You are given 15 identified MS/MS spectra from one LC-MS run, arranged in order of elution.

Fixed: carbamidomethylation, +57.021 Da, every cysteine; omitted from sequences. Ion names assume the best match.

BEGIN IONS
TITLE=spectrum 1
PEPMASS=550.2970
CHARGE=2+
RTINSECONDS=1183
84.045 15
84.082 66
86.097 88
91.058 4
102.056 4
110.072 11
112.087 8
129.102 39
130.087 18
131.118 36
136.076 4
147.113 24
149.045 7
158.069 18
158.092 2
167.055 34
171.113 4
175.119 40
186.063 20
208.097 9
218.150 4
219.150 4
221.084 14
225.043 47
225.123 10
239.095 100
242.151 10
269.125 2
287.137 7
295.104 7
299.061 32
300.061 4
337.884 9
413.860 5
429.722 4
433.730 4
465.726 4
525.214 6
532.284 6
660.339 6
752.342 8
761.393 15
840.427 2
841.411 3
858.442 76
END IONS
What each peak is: {"175.119": "y1 +R", "532.284": "y4 +QQT", "660.339": "y5 +Q", "761.393": "y6 +T", "858.442": "y7 +P", "429.722": "y7++", "242.151": "b2 +LQ", "158.092": "y1-NH3", "840.427": "y7-H2O", "841.411": "y7-NH3", "225.123": "b2-NH3", "84.045": "imm Q-NH3", "86.097": "imm L/I", "112.087": "imm R-NH3"}
ID: LQPTQQQTR
Certainty: 99%
Theoretical neutral mass: 1098.5782 Da
Bonds covered: 5 of 8
Measured neutral mass: 1098.579 Da

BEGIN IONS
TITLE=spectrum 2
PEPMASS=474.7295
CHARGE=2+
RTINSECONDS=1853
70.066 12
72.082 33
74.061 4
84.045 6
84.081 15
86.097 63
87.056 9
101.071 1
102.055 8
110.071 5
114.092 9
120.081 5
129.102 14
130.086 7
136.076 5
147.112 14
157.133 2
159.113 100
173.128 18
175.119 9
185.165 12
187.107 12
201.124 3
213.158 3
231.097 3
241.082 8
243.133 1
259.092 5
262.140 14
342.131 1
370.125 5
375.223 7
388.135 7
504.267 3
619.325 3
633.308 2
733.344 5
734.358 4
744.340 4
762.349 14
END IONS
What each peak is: {"147.112": "y1 +K", "262.140": "y2 +D", "375.223": "y3 +L", "504.267": "y4 +E", "633.308": "y5 +E", "762.349": "y6 +E", "187.107": "b2 +SV", "129.102": "y1-H2O", "130.086": "y1-NH3", "744.340": "y6-H2O", "159.113": "a2", "231.097": "internal EE-CO", "241.082": "internal EE-H2O", "243.133": "internal EL", "259.092": "internal EE", "370.125": "internal EEE-H2O", "388.135": "internal EEE", "72.082": "imm V", "84.045": "imm E-H2O", "84.081": "imm K-NH3", "86.097": "imm L/I", "102.055": "imm E"}
ID: SVEEELDK
Certainty: 99%
Theoretical neutral mass: 947.4448 Da
Bonds covered: 6 of 7
Taxon: Arabidopsis thaliana
Measured neutral mass: 947.444 Da

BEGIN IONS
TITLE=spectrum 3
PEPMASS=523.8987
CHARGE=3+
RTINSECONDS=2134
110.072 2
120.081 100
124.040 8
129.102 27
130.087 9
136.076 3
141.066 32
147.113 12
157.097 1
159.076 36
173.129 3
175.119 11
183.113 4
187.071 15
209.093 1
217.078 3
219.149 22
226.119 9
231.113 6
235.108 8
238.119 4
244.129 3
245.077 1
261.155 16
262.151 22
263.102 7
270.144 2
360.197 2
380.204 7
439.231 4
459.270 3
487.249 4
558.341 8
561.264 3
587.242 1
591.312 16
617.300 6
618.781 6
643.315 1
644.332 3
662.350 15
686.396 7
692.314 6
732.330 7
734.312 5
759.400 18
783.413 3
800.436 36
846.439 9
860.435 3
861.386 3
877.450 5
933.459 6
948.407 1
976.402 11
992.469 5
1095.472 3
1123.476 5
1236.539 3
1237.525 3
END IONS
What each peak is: {"147.113": "y1 +K", "261.155": "y2 +N", "487.249": "y4 +PE", "244.129": "y4++", "877.450": "y7 +ARY", "439.231": "y7++", "992.469": "y8 +D", "561.264": "y9++ +E", "1236.539": "y10 +D", "618.781": "y10++", "692.314": "y11++ +F", "187.071": "b2 +GE", "129.102": "y1-H2O", "130.087": "y1-NH3", "860.435": "y7-NH3", "159.076": "a2", "120.081": "imm F", "136.076": "imm Y"}
ID: GEFDEDARYPENK
Certainty: 99%
Theoretical neutral mass: 1568.6743 Da
Bonds covered: 8 of 12
Taxon: Arabidopsis thaliana
Measured neutral mass: 1568.674 Da

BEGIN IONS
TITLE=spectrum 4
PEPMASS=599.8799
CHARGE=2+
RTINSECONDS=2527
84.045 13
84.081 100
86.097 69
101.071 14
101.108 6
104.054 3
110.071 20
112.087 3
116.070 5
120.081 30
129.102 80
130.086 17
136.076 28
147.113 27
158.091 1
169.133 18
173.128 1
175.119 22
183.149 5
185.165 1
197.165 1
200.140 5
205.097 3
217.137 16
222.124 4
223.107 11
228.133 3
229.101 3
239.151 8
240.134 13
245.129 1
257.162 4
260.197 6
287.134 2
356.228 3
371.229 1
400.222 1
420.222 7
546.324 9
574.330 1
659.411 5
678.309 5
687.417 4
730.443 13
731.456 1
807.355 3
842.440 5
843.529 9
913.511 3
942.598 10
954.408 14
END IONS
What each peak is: {"147.113": "y1 +K", "260.197": "y2 +I", "546.324": "y5 +GTQ", "659.411": "y6 +L", "730.443": "y7 +A", "843.529": "y8 +L", "942.598": "y9 +V", "257.162": "b2 +KQ", "356.228": "b3 +V", "129.102": "y1-H2O", "130.086": "y1-NH3", "371.229": "y3-NH3", "239.151": "b2-H2O", "240.134": "b2-NH3", "101.108": "a1", "287.134": "internal GTQ", "400.222": "internal LGTQ", "84.045": "imm Q-NH3", "84.081": "imm K-NH3", "86.097": "imm L/I", "101.071": "imm Q"}
ID: KQVLALGTQIK
Certainty: 99%
Theoretical neutral mass: 1197.7445 Da
Bonds covered: 7 of 10
Taxon: Arabidopsis thaliana
Measured neutral mass: 1197.745 Da

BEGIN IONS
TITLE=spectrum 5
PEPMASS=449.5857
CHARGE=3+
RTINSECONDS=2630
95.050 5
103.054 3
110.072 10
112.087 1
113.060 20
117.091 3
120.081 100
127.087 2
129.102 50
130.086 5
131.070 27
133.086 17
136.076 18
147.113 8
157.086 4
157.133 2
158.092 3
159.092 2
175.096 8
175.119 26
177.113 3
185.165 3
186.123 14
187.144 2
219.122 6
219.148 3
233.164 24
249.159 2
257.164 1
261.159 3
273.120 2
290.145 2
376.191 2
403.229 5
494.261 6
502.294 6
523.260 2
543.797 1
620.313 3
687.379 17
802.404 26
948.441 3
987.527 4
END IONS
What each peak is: {"175.119": "y1 +R", "290.145": "y2 +D", "403.229": "y3 +I", "502.294": "y4 +V", "687.379": "y6 +GQ", "802.404": "y7 +D", "987.527": "y9 +GK", "494.261": "y9++", "543.797": "y10++ +V", "261.159": "b2 +FL", "158.092": "y1-NH3", "273.120": "y2-NH3", "233.164": "a2", "186.123": "internal GK", "112.087": "imm R-NH3", "120.081": "imm F"}
ID: FLVGKDGQVIDR
Certainty: 99%
Theoretical neutral mass: 1345.7354 Da
Bonds covered: 8 of 11
Measured neutral mass: 1345.735 Da

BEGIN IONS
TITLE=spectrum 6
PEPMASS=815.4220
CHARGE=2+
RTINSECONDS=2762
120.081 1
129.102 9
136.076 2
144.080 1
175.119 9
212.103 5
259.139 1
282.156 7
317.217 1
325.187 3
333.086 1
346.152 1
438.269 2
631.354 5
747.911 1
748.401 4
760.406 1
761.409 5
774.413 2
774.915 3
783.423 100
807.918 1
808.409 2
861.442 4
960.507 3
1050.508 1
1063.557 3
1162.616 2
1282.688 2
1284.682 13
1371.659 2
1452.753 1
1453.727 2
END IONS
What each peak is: {"175.119": "y1 +R", "631.354": "y6", "760.406": "y7 +E", "861.442": "y8 +T", "960.507": "y9 +V", "1284.682": "y12 +PNI", "346.152": "b2 +[+42.0106]-M[+15.9949]R", "259.139": "y2-NH3", "282.156": "b2-CH4SO", "1063.557": "b10-CH4SO", "1162.616": "b11-CH4SO", "783.423": "prec-CH4SO++"}
ID: [+42.0106]-M[+15.9949]RPNIVTEAGVQTR
Certainty: 90%
Theoretical neutral mass: 1628.8304 Da
Bonds covered: 6 of 13
Taxon: Arabidopsis thaliana
Measured neutral mass: 1628.829 Da

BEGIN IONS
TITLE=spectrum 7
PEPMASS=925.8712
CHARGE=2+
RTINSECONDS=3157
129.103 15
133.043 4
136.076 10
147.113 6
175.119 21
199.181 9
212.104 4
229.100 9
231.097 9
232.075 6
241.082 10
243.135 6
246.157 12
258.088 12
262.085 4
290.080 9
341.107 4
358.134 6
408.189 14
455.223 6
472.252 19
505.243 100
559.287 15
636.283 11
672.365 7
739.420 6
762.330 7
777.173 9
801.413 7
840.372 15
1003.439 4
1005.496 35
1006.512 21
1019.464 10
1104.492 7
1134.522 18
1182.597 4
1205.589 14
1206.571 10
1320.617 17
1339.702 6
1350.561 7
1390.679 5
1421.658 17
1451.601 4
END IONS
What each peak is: {"147.113": "y1 +K", "408.189": "y3 +CT", "505.243": "y4 +P", "636.283": "y5 +M", "840.372": "y7 +GF", "1003.439": "y8 +Y", "1104.492": "y9 +T", "129.103": "y1-H2O", "241.082": "b2-H2O", "231.097": "a2", "133.043": "imm C(cam)", "136.076": "imm Y"}
ID: EEACEQTYGFMPCTK
Certainty: 99%
Theoretical neutral mass: 1849.7321 Da
Bonds covered: 7 of 14
Measured neutral mass: 1849.728 Da

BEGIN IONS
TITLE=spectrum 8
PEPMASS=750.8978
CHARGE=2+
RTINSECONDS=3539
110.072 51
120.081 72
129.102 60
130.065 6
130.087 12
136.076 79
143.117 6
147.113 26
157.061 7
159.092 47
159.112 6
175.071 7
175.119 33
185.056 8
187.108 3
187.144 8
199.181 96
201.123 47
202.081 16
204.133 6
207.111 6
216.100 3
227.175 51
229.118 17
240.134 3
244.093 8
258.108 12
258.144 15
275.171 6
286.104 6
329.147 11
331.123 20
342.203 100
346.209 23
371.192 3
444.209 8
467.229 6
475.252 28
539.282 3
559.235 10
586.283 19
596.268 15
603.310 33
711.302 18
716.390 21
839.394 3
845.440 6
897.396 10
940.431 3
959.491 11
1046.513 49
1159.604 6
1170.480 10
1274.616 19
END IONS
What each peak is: {"147.113": "y1 +K", "275.171": "y2 +Q", "346.209": "y3 +A", "475.252": "y4 +E", "603.310": "y5 +Q", "716.390": "y6 +I", "845.440": "y7 +E", "959.491": "y8 +N", "1046.513": "y9 +S", "1159.604": "y10 +I", "1274.616": "y11 +D", "227.175": "b2 +IL", "342.203": "b3 +D", "129.102": "y1-H2O", "130.087": "y1-NH3", "258.144": "y2-NH3", "586.283": "y5-NH3", "199.181": "a2", "201.123": "internal IS", "202.081": "internal SN", "216.100": "internal NE-CO", "229.118": "internal LD", "244.093": "internal NE", "258.108": "internal QE", "329.147": "internal QEA", "331.123": "internal SNE", "371.192": "internal EIQ", "444.209": "internal ISNE"}
ID: ILDISNEIQEAQK
Certainty: 99%
Theoretical neutral mass: 1499.7831 Da
Bonds covered: 11 of 12
Measured neutral mass: 1499.781 Da

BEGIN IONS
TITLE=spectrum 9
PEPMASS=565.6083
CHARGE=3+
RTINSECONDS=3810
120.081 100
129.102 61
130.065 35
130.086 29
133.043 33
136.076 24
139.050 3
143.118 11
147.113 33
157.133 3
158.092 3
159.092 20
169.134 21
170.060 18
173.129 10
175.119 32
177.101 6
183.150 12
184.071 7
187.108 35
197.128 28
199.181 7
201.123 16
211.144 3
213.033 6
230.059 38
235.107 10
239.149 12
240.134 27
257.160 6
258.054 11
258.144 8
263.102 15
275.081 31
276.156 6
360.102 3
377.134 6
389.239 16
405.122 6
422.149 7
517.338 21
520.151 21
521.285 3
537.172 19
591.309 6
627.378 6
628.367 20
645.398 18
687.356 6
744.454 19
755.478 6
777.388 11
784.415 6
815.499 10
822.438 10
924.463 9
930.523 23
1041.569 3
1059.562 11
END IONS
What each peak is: {"147.113": "y1 +K", "276.156": "y2 +E", "389.239": "y3 +L", "517.338": "y4 +K", "645.398": "y5 +Q", "744.454": "y6 +V", "815.499": "y7 +A", "930.523": "y8 +D", "1059.562": "y9 +E", "275.081": "b2 +CN", "422.149": "b3 +F", "537.172": "b4 +D", "129.102": "y1-H2O", "130.086": "y1-NH3", "258.144": "y2-H2O", "627.378": "y5-H2O", "628.367": "y5-NH3", "1041.569": "y9-H2O", "521.285": "y9-H2O++", "258.054": "b2-NH3", "405.122": "b3-NH3", "520.151": "b4-NH3", "133.043": "a1", "235.107": "internal FD-CO", "257.160": "internal QK", "263.102": "internal FD", "120.081": "imm F"}
ID: CNFDVEDAVQKLEK
Certainty: 99%
Theoretical neutral mass: 1693.7981 Da
Bonds covered: 12 of 13
Measured neutral mass: 1693.803 Da

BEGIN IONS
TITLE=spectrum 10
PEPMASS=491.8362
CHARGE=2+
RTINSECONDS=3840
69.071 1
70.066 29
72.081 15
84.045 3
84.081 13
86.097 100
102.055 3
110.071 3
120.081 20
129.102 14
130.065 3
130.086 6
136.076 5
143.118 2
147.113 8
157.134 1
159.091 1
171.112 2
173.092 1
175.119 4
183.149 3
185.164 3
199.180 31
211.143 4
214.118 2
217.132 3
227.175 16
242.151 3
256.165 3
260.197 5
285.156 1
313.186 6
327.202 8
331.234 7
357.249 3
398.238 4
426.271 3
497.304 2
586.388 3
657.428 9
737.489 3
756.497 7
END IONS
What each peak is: {"147.113": "y1 +K", "260.197": "y2 +L", "331.234": "y3 +A", "586.388": "y6 +AAI", "657.428": "y7 +A", "756.497": "y8 +V", "227.175": "b2 +IL", "129.102": "y1-H2O", "130.086": "y1-NH3", "199.180": "a2", "143.118": "internal VA-CO", "171.112": "internal VA", "214.118": "internal AAA", "242.151": "internal VAA", "256.165": "internal AAI", "313.186": "internal VAAA", "327.202": "internal AAAI", "72.081": "imm V", "84.081": "imm K-NH3", "86.097": "imm L/I"}
ID: ILVAAAIALK
Certainty: 99%
Theoretical neutral mass: 981.6587 Da
Bonds covered: 6 of 9
Measured neutral mass: 981.658 Da

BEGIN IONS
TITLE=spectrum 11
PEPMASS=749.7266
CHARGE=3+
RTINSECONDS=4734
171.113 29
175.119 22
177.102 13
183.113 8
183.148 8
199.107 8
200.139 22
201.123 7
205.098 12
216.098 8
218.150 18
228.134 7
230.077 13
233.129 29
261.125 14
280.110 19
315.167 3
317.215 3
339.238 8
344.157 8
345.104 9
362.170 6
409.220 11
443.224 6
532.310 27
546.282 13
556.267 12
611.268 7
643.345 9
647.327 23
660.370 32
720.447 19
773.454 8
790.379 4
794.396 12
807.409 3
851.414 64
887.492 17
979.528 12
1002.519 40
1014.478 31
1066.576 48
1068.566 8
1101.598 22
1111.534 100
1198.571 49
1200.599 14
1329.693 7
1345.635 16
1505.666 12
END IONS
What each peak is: {"218.150": "y2 +AK", "317.215": "y3 +V", "532.310": "y5 +SQ", "660.370": "y6 +Q", "773.454": "y7 +I", "887.492": "y8 +N", "1002.519": "y9 +D", "1101.598": "y10 +V", "1329.693": "y12 +EV", "261.125": "b2 +YP", "362.170": "b3 +T", "790.379": "b7", "794.396": "b14++", "200.139": "y2-H2O", "201.123": "y2-NH3", "643.345": "y6-NH3", "344.157": "b3-H2O", "233.129": "a2", "315.167": "internal SQV", "339.238": "internal PLK", "443.224": "internal NIQS"}
ID: YPTMSPLKEVVDNIQSQVAK
Certainty: 99%
Theoretical neutral mass: 2246.1617 Da
Bonds covered: 12 of 19
Taxon: Arabidopsis thaliana
Measured neutral mass: 2246.158 Da
Probable second peptide in the scan: LGLDDNICFSPYGFTHFSR/3 at m/z 749.35, with b2 171.113, y1 175.119, y3 409.220, y4 546.282, y5 647.327, y7 851.414, y8 1014.478, y9 1111.534, y11 1345.635, y12 1505.666

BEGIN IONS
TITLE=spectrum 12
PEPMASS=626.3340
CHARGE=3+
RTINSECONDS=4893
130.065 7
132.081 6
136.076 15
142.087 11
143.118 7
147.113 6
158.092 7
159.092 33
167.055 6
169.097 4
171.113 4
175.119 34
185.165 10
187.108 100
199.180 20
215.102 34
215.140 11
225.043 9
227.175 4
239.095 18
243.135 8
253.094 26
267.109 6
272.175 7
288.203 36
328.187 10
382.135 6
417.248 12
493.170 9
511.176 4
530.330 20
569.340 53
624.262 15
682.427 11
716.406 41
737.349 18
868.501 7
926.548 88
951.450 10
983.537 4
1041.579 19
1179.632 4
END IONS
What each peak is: {"175.119": "y1 +R", "288.203": "y2 +L", "417.248": "y3 +E", "530.330": "y4 +L", "716.406": "y5 +W", "926.548": "y7 +PI", "1041.579": "y8 +D", "215.102": "b2 +DV", "328.187": "b3 +L", "951.450": "b8", "158.092": "y1-NH3", "187.108": "a2", "199.180": "internal LL-CO", "215.140": "internal LE-CO", "227.175": "internal LL", "243.135": "internal LE", "253.094": "internal HD", "267.109": "internal EH", "382.135": "internal EHD", "511.176": "internal EEHD", "159.092": "imm W"}
ID: DVLLEEHDPIWLELR
Certainty: 99%
Theoretical neutral mass: 1875.9731 Da
Bonds covered: 9 of 14
Measured neutral mass: 1875.980 Da

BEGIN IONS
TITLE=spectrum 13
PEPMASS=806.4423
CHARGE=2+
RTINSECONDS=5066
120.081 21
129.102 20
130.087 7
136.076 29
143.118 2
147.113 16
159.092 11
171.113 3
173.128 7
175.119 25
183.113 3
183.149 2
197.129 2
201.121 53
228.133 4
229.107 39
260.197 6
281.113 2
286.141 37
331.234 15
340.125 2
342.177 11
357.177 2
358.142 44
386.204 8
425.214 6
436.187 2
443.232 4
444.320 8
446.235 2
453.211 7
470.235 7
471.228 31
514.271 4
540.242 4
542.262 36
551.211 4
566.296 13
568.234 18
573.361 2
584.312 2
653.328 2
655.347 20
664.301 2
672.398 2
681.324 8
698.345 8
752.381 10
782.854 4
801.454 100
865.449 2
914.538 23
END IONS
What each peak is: {"147.113": "y1 +K", "260.197": "y2 +L", "331.234": "y3 +A", "444.320": "y4 +I", "573.361": "y5 +E", "801.454": "y7 +PM", "914.538": "y8 +I", "286.141": "b3 +DLG", "357.177": "b4 +A", "698.345": "b7 +NNL", "129.102": "y1-H2O", "130.087": "y1-NH3", "453.211": "b5-H2O", "568.234": "b6-NH3", "681.324": "b7-NH3", "201.121": "a2", "143.118": "internal LG-CO", "171.113": "internal LG", "228.133": "internal NL", "342.177": "internal NNL", "358.142": "internal PME", "471.228": "internal IPME", "542.262": "internal PMEIA", "655.347": "internal PMEIAL"}
ID: DLGANNLIPMEIALK
Certainty: 90%
Close rivals: DIGANNLIPMEIALK (10%)
Theoretical neutral mass: 1610.8702 Da
Bonds covered: 9 of 14
Measured neutral mass: 1610.870 Da

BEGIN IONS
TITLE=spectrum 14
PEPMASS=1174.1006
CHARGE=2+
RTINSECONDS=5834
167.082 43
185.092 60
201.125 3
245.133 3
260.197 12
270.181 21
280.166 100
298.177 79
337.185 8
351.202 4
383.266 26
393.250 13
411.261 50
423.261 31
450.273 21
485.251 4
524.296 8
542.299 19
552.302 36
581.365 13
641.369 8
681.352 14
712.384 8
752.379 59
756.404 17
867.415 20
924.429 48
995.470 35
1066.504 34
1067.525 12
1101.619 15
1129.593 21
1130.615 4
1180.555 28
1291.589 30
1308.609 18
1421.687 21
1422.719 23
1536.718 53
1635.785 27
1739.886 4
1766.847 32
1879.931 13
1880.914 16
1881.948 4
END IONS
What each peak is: {"260.197": "y2 +LK", "423.261": "y3 +Y", "552.302": "y4 +E", "681.352": "y5 +E", "752.379": "y6 +A", "867.415": "y7 +D", "924.429": "y8 +G", "995.470": "y9 +A", "1066.504": "y10 +A", "1180.555": "y11 +N", "1308.609": "y12 +Q", "1421.687": "y13 +I", "1536.718": "y14 +D", "1635.785": "y15 +V", "1766.847": "y16 +M", "1879.931": "y17 +L", "581.365": "b6", "1291.589": "y12-NH3", "337.185": "b4-H2O", "450.273": "b5-H2O", "167.082": "internal PS-H2O", "185.092": "internal PS", "201.125": "internal SI", "245.133": "internal LM", "280.166": "internal PSI-H2O", "298.177": "internal PSI", "411.261": "internal PSIL", "542.299": "internal PSILM", "641.369": "internal PSILMV"}
ID: VAPSILMVDIQNAAGDAEEYLK
Certainty: 99%
Theoretical neutral mass: 2346.1777 Da
Bonds covered: 16 of 21
Taxon: Arabidopsis thaliana
Measured neutral mass: 2346.187 Da

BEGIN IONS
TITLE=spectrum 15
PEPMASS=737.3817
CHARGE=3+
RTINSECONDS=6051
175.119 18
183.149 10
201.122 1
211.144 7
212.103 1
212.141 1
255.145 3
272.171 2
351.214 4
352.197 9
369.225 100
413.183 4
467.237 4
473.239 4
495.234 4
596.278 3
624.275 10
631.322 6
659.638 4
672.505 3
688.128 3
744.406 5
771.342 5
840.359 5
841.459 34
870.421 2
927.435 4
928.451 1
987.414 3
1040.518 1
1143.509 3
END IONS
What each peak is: {"175.119": "y1 +R", "272.171": "y2 +P", "369.225": "y3 +P", "631.322": "y5 +FD", "744.406": "y6 +L", "841.459": "y7 +P", "840.359": "b8", "987.414": "b9 +F", "1143.509": "b11 +VG", "255.145": "y2-NH3", "351.214": "y3-H2O", "352.197": "y3-NH3", "183.149": "internal LP-CO", "211.144": "internal LP", "212.103": "internal PGG", "413.183": "internal PWE", "473.239": "internal PLFD", "495.234": "internal PGGPW", "624.275": "internal PGGPWE"}
ID: ESPGGPWEFVGLLPLFDPPR
Certainty: 90%
Theoretical neutral mass: 2209.1208 Da
Bonds covered: 9 of 19
Measured neutral mass: 2209.123 Da

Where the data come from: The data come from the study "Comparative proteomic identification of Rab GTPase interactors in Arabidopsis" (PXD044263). The sample was taken from Arabidopsis thaliana. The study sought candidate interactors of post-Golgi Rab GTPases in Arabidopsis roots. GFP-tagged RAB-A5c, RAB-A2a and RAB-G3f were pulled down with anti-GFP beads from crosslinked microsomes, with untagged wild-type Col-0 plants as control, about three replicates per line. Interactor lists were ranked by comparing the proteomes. Conditions of this sample: strain: Col-0; material: roots; treatment: naphthyl acetic acid; dose: 5 µM; time: 3 days after treatment (17 days growth); medium: 0.3x Murashige and Skoog, 1% sucrose, liquid; extract: anti-GFP co-immunoprecipitation of crosslinked microsomes. The peptides come from proteins digested with trypsin. The experiment used Q Exactive as its mass spectrometer.